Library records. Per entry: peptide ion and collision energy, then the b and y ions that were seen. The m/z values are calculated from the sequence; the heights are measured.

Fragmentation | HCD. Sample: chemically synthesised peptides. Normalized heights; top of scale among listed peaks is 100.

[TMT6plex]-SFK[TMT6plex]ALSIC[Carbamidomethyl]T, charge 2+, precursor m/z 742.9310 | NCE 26
<pre>
280.096|19 "y2"
317.202|4 "b1"
393.180|3 "y3"
446.786|7 "b4++"
464.271|3 "b2"
480.212|1 "y4"
503.328|29 "b5++"
546.845|41 "b6++"
603.387|67 "b7++"
683.402|100 "b8++"
892.566|4 "b4"
1005.650|9 "b5"
1021.591|3 "y7"
1092.682|8 "b6"
1168.660|4 "y8"
1205.766|11 "b7"
</pre>

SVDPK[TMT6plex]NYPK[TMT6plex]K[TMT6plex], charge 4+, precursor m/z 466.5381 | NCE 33
<pre>
187.108|12 "b2"
277.534|2 "y3+++"
302.135|6 "b3"
367.270|2 "y2++"
376.276|7 "y1"
415.797|100 "y3++"
488.988|7 "y6+++"
497.328|11 "y4++"
517.279|2 "b7++"
521.339|93 "y7+++"
554.350|22 "y5++"
559.682|57 "y8+++"
</pre>

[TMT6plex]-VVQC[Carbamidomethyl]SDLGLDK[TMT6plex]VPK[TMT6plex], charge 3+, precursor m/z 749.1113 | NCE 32
<pre>
329.239|45 "b1"
376.276|9 "y1"
428.307|27 "b2"
465.331|100 "y4++"
473.328|100 "y2"
522.845|9 "y5++"
556.366|18 "b3"
572.397|9 "y3"
607.897|9 "y7++"
664.439|45 "y8++"
837.468|27 "b11++"
845.484|9 "y11++"
887.003|27 "b12++"
909.513|9 "y12++"
918.455|36 "b6"
959.048|27 "y13++"
1316.672|27 "b10"
</pre>

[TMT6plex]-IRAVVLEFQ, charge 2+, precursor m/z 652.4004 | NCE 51
<pre>
147.076|100 "y1"
294.145|11 "y2"
335.234|34 "b4++"
343.254|40 "b1"
384.768|23 "b5++"
441.310|6 "b6++"
499.355|35 "b2"
505.832|3 "b7++"
570.393|27 "b3"
669.461|40 "b4"
768.529|27 "b5"
881.613|6 "b6"
1010.656|3 "b7"
</pre>

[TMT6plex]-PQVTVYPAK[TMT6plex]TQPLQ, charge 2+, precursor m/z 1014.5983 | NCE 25
<pre>
147.076|1 "y1"
357.213|1 "y3"
455.282|1 "b2"
485.272|1 "y4"
554.350|1 "b3"
655.398|1 "b4"
721.942|1 "b9++"
754.466|1 "b5"
772.466|1 "b10++"
836.495|5 "b11++"
885.022|1 "b12++"
917.529|1 "b6"
941.564|3 "b13++"
943.577|1 "y6"
1014.582|100 "b7"
1111.667|1 "y8"
1274.731|1 "y9"
1373.799|1 "y10"
1442.877|1 "b9"
1474.847|1 "y11"
1543.925|1 "b10"
1671.983|1 "b11"
</pre>